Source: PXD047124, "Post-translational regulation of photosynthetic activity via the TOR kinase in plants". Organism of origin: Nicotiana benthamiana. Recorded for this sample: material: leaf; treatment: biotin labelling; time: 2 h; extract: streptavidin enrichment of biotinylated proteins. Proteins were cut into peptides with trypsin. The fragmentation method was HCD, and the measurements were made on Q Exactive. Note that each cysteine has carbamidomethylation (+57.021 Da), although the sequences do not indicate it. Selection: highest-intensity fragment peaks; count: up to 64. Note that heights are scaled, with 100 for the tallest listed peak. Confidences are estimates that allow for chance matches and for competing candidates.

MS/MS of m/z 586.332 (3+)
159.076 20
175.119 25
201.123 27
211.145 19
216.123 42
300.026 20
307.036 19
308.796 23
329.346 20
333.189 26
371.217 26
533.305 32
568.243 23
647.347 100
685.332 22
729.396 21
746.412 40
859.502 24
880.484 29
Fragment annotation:
y1 +R: 175.12
y3 +AS: 333.19
y5 +SI: 533.31
y6 +N: 647.35
y7 +V: 746.41
y8 +I: 859.50
b2 +GT: 159.08
y7-NH3: 729.40
b9-H2O: 880.48
int. SI: 201.12
Call: GTGVDLIIEIVNSIASR
ID confidence: 0.90
Modifications: none
Chemical formula: C76H133N21O26
Calculated mass: 1755.9731 Da
Backbone bonds with an ion: 7 of 16
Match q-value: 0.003
Measured neutral mass: 1755.974 Da
Residues whose order the peaks leave open: G1-T2, G3-E9, S13-I14, A15-S16